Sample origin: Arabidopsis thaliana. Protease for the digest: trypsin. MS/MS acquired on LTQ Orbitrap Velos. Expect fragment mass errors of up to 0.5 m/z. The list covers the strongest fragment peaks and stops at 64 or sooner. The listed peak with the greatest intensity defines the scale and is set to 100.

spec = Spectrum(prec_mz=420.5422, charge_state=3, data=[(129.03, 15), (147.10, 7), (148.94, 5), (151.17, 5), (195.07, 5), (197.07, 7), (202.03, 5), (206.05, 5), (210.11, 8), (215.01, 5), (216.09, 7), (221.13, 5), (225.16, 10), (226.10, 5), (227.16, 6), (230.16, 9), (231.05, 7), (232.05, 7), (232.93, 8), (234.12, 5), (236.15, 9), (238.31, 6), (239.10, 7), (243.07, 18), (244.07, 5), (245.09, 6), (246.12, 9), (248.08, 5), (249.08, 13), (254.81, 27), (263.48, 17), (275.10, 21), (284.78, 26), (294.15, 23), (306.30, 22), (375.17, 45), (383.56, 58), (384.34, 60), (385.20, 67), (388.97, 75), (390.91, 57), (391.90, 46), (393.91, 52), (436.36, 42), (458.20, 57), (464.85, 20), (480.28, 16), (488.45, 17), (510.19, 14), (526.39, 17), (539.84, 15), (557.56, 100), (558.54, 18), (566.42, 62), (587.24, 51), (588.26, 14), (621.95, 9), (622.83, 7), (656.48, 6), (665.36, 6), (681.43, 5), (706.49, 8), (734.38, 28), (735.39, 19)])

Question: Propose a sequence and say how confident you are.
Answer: REGDEFHGGKK 99%

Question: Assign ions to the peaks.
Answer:
129.03,a1 or y1-H2O
147.10,y1
263.48,y5++
275.10,y2
294.15,b5++
388.97,y4
436.36,b7++
458.20,b4
464.85,b8++
526.39,y5
557.56,b10++
587.24,b5
588.26,b5 isotope
734.38,b6